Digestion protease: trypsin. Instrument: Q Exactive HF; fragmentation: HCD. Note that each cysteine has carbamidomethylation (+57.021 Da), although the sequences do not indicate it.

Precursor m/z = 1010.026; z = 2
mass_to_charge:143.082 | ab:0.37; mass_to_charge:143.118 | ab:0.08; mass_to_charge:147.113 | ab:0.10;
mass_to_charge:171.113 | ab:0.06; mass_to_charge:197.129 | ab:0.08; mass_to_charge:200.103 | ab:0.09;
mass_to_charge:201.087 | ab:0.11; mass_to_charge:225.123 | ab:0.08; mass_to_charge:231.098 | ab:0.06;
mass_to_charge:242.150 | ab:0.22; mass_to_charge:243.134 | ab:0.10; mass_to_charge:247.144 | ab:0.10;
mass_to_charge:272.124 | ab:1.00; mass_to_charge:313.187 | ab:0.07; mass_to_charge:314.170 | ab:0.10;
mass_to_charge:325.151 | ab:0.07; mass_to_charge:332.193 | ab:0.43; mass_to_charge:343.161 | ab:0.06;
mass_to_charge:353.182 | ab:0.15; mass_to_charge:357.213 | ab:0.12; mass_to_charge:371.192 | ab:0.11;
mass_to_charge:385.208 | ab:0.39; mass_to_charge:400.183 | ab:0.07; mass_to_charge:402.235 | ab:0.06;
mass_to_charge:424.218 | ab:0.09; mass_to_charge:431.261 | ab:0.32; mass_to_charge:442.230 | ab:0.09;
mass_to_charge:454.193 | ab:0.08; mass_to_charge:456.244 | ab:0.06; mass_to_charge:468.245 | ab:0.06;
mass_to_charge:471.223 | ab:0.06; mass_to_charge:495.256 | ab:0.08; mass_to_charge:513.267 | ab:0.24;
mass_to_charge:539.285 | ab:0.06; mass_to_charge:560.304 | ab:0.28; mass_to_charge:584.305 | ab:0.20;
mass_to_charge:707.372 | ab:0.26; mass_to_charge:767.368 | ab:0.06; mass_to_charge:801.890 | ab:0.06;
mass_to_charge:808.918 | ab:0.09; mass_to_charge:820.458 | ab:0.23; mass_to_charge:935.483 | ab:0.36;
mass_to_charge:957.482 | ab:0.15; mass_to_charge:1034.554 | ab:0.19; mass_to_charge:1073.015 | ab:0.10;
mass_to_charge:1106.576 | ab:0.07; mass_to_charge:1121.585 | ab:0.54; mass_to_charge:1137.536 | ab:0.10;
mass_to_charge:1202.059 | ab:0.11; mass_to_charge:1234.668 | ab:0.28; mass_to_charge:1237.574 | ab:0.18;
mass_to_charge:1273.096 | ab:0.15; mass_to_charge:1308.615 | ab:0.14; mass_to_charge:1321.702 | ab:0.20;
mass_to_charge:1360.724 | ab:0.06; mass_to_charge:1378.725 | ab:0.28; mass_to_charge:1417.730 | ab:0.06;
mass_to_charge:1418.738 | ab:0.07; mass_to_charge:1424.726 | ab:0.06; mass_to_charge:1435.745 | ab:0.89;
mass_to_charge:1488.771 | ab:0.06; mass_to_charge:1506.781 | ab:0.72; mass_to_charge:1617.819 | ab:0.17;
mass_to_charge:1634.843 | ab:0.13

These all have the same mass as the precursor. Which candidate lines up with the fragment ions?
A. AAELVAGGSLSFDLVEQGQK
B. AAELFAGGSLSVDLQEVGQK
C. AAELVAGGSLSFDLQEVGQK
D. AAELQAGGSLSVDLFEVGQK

D.

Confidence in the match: 0.99
Fragment matches: 147.113 y1 | 332.193 y3 | 431.261 y4 | 560.304 y5 | 707.372 y6 | 820.458 y7 | 935.483 y8 | 1034.554 y9 | 1121.585 y10 | 1234.668 y11 | 1321.702 y12 | 1378.725 y13 | 1435.745 y14 | 1506.781 y15 | 1634.843 y16 | 143.082 b2 | 272.124 b3 | 385.208 b4 | 513.267 b5 | 584.305 b6 | 1360.724 y13-H2O | 1417.730 y14-H2O | 1488.771 y15-H2O | 1617.819 y16-NH3 | 808.918 y16-H2O^2 | 495.256 b5-H2O | 767.368 b9-H2O | 357.213 a4 | 200.103 internal QA | 201.087 internal AE | 225.123 internal EL-H2O | 242.150 internal LQ | 243.134 internal EL | 313.187 internal LQA | 314.170 internal AEL | 353.182 internal ELQ-H2O | 371.192 internal ELQ | 442.230 internal AELQ | 1418.738 y14-H2O+i